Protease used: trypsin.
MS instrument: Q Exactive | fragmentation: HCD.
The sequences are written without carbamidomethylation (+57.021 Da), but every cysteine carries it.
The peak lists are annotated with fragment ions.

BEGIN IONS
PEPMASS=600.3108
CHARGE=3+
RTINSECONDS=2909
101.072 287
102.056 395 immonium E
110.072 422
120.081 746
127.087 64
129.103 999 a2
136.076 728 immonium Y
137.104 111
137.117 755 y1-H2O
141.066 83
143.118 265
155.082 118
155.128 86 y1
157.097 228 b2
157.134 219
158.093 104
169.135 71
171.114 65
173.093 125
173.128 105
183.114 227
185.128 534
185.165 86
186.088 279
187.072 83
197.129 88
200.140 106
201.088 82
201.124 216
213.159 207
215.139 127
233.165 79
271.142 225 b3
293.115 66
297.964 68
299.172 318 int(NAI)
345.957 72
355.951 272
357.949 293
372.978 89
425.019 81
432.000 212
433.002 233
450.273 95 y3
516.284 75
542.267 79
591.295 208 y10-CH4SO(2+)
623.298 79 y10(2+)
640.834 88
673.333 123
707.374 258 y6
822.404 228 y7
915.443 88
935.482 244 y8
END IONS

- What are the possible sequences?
  GVNAIVYM(+15.99)IDAADR(+10.01)EK(+8.01)
Probability correct: 99%

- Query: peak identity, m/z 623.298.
  The peak at m/z 623.298 is the ion y10(2+), which here means the last 10 residues (YMIDAADREK), charge 2+.